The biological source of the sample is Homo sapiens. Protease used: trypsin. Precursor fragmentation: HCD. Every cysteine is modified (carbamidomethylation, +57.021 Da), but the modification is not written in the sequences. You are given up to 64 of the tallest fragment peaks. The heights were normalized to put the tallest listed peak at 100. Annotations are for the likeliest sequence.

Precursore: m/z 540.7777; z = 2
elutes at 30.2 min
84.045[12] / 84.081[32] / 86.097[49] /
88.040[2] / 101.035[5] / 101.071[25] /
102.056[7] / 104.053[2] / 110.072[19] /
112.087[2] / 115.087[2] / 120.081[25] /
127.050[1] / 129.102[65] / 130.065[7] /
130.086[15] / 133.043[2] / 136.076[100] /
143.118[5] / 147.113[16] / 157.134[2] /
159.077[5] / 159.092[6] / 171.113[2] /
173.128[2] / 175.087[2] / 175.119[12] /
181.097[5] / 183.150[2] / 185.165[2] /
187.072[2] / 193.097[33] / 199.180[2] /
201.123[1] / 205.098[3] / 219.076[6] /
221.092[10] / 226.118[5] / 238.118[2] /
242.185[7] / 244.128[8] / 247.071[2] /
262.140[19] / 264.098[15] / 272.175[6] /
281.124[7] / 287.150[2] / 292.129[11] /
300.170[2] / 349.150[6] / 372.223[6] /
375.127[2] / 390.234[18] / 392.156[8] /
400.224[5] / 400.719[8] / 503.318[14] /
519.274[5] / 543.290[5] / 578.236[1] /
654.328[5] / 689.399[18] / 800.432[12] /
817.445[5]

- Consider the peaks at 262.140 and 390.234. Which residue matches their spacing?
  Gap 128.094: lysine (K), residue mass 128.095.

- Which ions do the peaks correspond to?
  Imm-Q-NH3 (84.045), Imm-K-NH3 (84.081), Imm-L/I (86.097), Imm-D (88.040), b1 (101.035), Imm-Q (101.071), y1-H2O (129.102), y1-NH3 (130.086), Imm-Y (136.076), y1 (147.113), Imm-W (159.092), LK internal (242.185), y2-H2O (244.128), y2 (262.140), b2 (264.098), WL-CO internal (272.175), YQ internal (292.129), WL internal (300.170), y3-H2O (372.223), b3-NH3 (375.127), y3 (390.234), b3 (392.156), y6-H2O++ (400.224), y6-NH3++ (400.719), y4 (503.318), WLKD internal (543.290), b4 (578.236), y5 (689.399), y6-NH3 (800.432)

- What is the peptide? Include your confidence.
  (+43.01)-GYQWLKDK
Assignment confidence: secure, 99%

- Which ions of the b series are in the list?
  b1, b2, b3 and b4.

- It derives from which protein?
  Voltage-gated potassium channel subunit beta-2 (KCNAB2, Q13303), residues 269 to 276; the same sequence is also encoded elsewhere (other genes: 1).

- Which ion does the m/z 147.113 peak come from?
  m/z 147.113 is labelled y1, which refers to the last residue (K), charge 1+.

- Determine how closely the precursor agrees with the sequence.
  Calculation gives m/z 540.7773, hence an error of +0.8 ppm.